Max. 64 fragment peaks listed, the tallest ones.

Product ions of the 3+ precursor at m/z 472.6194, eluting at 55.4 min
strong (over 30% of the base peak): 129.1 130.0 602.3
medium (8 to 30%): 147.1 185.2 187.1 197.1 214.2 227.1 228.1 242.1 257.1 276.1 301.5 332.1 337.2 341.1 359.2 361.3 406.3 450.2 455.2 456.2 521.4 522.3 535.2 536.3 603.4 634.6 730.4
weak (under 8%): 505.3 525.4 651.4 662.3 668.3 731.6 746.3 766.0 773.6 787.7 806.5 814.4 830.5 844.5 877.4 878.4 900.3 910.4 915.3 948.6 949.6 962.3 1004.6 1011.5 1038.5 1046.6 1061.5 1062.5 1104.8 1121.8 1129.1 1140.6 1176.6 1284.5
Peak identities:
- y1-H2O, 129.1
- y1, 147.1
- a2, 214.2
- b2, 242.1
- y2-H2O, 257.1
- b3-H2O, 337.2
- y3, 406.3
- b4-H2O, 450.2
- b8^2, 456.2
- y4, 505.3
- b5-H2O, 521.4
- y5, 602.3
- y5 isotope, 603.4
- y6, 730.4
- y6 isotope, 731.6
- b7, 814.4
- y7, 877.4
- y8, 948.6
- y9, 1061.5
Sequence: QLLLAFKPVMQK - 0.99
Modified residues: none
Molecular formula: C67H114N16O15S
Theoretical neutral mass: 1414.8370 Da
Error: -0.5 ppm
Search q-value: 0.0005
Neutral mass: 1414.836 Da

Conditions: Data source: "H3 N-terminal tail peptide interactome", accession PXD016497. Origin (species): Xenopus laevis. Sample conditions: material: egg extract; extract: biotinylated H3.3 N-terminal tail peptide pull-down, streptavidin beads. The peptides result from digestion with trypsin. MS2 spectra: HCD, acquired on Orbitrap Fusion. Low-resolution MS/MS; allow 0.5 m/z on fragment masses.